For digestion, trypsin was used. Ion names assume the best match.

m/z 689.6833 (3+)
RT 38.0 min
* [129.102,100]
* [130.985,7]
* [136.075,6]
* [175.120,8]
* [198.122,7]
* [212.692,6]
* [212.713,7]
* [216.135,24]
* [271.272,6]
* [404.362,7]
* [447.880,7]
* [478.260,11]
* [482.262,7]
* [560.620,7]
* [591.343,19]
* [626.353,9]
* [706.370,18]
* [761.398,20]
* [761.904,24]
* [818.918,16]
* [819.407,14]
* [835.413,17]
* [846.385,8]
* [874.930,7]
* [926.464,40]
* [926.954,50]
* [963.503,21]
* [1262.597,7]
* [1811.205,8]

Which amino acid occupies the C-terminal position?
The residue is arginine (R).

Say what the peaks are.
- 926.464: y16^2+
- 761.904: y13^2+ isotope
- 216.135: b2
- 963.503: y8
- 761.398: y13^2+
- 591.343: y5
- 706.370: y6
- 835.413: y7
- 818.918: y14^2+
- 478.260: y4
- 175.120: y1
- 198.122: b2-18
- 482.262: y8^2+
- 136.075: Y immonium

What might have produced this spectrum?
SKSQDGPYQIKEDITTTR, 99%

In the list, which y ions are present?
y1, y4, y5, y6, y7, y8, y13, y14 and y16.

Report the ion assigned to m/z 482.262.
Peak m/z 482.262 -> y8^2+: the last 8 residues (KEDITTTR), charge 2+.

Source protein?
Receptor-type tyrosine-protein phosphatase S (Ptprs, B0V2N1, Mus musculus), residues 356 to 373; the same sequence is also encoded elsewhere (other genes: 2).

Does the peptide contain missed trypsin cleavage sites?
2 in total, after K2 and K11.